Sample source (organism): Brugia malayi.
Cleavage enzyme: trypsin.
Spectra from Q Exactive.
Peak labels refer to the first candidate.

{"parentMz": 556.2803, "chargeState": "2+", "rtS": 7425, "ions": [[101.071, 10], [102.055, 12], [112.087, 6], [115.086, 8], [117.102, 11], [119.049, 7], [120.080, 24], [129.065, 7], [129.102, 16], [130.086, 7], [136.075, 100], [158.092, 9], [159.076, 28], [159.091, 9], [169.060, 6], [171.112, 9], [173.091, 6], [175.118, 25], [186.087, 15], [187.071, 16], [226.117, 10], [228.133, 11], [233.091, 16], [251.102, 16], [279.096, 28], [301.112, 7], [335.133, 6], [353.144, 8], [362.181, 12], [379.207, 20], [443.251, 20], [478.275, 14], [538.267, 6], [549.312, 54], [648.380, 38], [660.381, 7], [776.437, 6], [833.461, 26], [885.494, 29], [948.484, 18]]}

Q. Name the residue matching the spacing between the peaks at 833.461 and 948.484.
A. The gap amounts to 115.023; the matching residue is aspartate (D) at residue mass 115.027.

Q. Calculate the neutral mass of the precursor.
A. Applying (m/z − 1.00728) × 2 yields 1110.546 Da.

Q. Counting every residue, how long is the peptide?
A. Number of residues: 10.

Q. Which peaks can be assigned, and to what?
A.
* 101.071 = imm Q
* 112.087 = imm R-NH3
* 120.080 = imm F
* 136.075 = imm Y
* 158.092 = y(1)-NH3+
* 171.112 = int. VA
* 175.118 = y(1)+
* 186.087 = int. GQ
* 228.133 = int. QV
* 251.102 = a(2)+
* 279.096 = b(2)+
* 301.112 = int. DGQ
* 362.181 = y(3)-NH3+
* 379.207 = y(3)+
* 478.275 = y(4)+
* 549.312 = y(5)+
* 648.380 = y(6)+
* 776.437 = y(7)+
* 833.461 = y(8)+
* 948.484 = y(9)+

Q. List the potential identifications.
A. YDGQVAVFGR [very strong, 99%]

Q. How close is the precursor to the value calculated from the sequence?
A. The m/z should be 556.2802 in theory, so the error is +0.2 ppm.

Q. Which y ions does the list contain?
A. y1, y3, y4, y5, y6, y7, y8 and y9.